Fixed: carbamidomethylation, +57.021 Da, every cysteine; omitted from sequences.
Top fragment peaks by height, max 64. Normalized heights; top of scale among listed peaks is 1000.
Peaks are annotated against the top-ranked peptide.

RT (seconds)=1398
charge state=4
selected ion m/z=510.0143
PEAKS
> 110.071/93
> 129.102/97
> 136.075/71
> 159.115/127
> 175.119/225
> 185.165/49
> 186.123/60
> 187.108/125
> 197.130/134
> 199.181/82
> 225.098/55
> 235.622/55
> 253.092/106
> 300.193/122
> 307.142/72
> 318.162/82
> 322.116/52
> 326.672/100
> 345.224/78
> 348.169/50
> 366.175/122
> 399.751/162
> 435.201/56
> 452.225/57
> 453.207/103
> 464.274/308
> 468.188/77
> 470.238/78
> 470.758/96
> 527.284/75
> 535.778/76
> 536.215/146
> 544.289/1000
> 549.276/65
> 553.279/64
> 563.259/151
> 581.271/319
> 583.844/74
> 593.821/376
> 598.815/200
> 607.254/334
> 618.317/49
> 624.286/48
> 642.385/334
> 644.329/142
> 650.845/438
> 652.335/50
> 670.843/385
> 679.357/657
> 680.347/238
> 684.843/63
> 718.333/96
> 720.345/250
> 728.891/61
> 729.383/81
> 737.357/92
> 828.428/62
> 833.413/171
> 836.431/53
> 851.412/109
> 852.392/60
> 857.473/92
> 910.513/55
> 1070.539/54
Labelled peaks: 110.071 = Imm-H | 175.119 = y(1) | 225.098 = int(HS) | 253.092 = int(DH) | 300.193 = int(TVV) | 345.224 = y(3) | 348.169 = b(3)-H2O | 366.175 = b(3) | 399.751 = y(7)++ | 435.201 = b(4)-H2O | 452.225 = int(HSQV) | 453.207 = b(4) | 464.274 = y(8)++ | 535.778 = y(9)-NH3++ | 544.289 = y(9)++ | 563.259 = b(5)-H2O | 581.271 = b(5) | 593.821 = y(10)++ | 642.385 = y(6) | 650.845 = y(11)++ | 670.843 = y(12)-NH3++ | 679.357 = y(12)++ | 680.347 = b(6) | 720.345 = b(7)-NH3 | 728.891 = y(13)++ | 737.357 = b(7) | 836.431 = y(15)++ | 851.412 = b(8) | 910.513 = y(8)-NH3 | 1070.539 = y(9)-NH3
Assignment: IDHSQVGNVCERPTVVAR
Estimated confidence: 99%
Modified residues: only the fixed ones
Formula: C84H141N29O28S
Intensity explained: 66%
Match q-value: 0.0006
Order not shown by the fragments: I1-H3, P13-V15, V16-A17

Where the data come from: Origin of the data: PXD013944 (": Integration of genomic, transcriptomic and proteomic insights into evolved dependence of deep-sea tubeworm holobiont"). Sample conditions: organism: Paraescarpia echinospica with endosymbiont; material: trophosome; setting: deep-sea cold seep. Proteins were proteolysed with trypsin. The instrument used was LTQ Orbitrap.